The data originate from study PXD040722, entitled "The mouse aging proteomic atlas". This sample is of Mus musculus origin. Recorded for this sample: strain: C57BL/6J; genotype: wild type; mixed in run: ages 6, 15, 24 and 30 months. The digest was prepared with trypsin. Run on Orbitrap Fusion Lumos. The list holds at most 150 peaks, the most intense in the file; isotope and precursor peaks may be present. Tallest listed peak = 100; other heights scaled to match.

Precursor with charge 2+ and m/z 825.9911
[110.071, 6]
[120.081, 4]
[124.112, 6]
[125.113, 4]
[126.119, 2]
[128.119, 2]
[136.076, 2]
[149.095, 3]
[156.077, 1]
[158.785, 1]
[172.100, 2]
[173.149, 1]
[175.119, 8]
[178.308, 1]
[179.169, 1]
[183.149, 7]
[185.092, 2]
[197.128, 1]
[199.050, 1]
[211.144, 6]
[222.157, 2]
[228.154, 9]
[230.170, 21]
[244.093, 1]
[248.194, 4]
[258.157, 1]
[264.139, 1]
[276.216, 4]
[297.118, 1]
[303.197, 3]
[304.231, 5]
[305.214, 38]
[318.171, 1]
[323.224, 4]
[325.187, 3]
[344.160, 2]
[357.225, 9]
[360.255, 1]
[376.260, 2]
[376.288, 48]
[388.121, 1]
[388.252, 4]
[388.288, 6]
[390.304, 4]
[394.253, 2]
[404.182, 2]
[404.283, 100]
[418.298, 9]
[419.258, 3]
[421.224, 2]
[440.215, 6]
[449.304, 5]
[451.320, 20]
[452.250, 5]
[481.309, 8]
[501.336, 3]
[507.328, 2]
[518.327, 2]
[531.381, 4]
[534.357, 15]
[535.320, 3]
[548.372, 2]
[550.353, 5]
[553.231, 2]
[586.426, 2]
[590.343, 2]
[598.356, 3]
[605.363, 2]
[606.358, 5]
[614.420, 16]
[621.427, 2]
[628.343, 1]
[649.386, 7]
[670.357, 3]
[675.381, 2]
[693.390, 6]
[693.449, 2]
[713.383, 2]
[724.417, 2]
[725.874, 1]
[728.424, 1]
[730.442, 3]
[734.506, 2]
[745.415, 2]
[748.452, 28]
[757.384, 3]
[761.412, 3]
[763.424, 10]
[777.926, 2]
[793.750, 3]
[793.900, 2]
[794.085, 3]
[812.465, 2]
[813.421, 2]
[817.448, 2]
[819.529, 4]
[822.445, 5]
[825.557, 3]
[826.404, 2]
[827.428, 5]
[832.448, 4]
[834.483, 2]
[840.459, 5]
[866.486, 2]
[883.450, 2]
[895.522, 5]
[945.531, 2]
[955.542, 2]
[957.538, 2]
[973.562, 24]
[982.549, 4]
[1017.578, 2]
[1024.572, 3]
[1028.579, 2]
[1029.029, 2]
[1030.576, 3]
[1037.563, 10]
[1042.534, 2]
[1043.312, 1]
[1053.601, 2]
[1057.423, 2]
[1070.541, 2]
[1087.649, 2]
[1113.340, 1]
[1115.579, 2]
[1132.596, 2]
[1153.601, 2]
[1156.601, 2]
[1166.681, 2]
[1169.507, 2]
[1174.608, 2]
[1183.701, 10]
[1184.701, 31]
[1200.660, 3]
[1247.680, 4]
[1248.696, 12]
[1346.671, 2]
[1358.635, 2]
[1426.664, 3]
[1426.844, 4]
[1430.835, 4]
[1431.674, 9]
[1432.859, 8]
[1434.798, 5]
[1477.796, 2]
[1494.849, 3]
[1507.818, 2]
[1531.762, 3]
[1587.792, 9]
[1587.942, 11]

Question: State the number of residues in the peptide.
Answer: Peptide length = 9 residues.

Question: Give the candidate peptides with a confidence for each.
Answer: (tmtpro)-VPLPINDM(ox)K(tmtpro), 0.98

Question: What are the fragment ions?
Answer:
451.320 → y1
598.356 → y2
713.383 → y3
1037.563 → y6
404.283 → b1
501.336 → b2
614.420 → b3
1200.660 → b8
534.357 → y2-CH4SO
649.386 → y3-CH4SO
763.424 → y4-CH4SO
973.562 → y6-CH4SO
1183.701 → y8-CH4SO
376.288 → a1
586.426 → a3
325.187 → int PIN
440.215 → int PIND
535.320 → int PLPIN
305.214 → tag ion
126.119 → reporter ion

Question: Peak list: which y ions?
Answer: y1, y2, y3 and y6.

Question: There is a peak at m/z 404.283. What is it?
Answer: That peak, m/z 404.283, is b1: the first residue (V), charge 1+.